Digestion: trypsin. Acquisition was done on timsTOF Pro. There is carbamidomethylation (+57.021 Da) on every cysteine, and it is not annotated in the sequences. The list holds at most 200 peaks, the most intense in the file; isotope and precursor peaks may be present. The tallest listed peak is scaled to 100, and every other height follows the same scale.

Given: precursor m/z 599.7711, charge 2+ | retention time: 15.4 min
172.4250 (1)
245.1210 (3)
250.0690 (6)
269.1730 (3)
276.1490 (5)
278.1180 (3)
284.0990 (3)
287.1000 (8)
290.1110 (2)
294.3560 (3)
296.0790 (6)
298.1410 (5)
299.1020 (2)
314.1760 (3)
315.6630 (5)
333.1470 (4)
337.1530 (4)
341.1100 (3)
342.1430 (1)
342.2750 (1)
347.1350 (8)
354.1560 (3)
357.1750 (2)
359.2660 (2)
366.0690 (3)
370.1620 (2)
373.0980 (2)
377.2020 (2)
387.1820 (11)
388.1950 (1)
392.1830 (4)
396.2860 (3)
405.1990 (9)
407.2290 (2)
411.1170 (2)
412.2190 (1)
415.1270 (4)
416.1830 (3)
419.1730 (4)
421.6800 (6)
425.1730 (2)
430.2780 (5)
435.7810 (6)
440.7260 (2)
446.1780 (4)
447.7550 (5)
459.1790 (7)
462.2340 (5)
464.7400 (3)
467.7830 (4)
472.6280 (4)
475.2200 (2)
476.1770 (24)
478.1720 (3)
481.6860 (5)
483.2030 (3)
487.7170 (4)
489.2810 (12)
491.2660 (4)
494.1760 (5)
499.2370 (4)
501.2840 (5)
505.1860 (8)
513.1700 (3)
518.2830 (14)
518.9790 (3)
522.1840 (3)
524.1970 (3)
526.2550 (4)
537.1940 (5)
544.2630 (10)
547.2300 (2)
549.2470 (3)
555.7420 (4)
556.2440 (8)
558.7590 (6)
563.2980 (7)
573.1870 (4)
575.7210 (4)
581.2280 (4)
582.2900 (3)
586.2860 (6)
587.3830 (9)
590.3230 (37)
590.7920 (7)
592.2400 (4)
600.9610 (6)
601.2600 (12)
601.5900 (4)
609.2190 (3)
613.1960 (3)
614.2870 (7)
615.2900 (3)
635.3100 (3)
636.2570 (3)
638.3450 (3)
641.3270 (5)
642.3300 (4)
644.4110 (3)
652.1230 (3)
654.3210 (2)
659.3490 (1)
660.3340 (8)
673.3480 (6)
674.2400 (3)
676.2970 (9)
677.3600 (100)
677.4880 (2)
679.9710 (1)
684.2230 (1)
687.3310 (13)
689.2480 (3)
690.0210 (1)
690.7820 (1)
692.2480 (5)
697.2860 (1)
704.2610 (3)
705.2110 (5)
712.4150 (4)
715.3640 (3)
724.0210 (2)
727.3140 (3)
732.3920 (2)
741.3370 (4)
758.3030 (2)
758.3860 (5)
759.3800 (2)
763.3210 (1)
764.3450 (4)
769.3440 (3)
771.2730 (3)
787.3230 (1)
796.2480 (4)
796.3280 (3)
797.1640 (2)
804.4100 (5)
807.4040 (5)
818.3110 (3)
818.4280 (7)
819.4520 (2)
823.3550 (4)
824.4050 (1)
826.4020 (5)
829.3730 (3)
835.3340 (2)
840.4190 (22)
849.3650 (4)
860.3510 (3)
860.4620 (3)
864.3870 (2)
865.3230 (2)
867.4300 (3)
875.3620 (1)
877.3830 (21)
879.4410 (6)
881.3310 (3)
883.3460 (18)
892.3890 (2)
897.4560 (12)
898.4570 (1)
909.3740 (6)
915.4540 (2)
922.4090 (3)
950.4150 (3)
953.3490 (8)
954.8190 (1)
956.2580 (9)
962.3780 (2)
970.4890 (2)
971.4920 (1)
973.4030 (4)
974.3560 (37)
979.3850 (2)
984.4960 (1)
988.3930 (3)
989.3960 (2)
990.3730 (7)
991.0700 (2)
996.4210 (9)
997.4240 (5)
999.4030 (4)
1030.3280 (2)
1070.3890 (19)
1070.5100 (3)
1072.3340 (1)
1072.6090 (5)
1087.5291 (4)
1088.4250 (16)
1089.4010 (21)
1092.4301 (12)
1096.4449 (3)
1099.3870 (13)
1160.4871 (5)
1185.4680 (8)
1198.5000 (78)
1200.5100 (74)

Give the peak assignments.
  245.1210 y2-NH3
  341.1100 b4-H2O
  489.2810 y4
  522.1840 b5
  526.2550 y10-H2O 2+
  590.3230 y5
  609.2190 b6
  659.3490 y6-H2O
  660.3340 y6-NH3
  677.3600 y6
  692.2480 b7-H2O
  823.3550 b8
  840.4190 y7
  879.4410 y8-H2O
  897.4560 y8
  898.4570 y8 isotope

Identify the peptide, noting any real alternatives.
EGDGYSTLNSR (prob. 99%)

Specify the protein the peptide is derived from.
Exodeoxyribonuclease 7 large subunit (Fjoh_3775, A5FDD2), residues 145 to 155.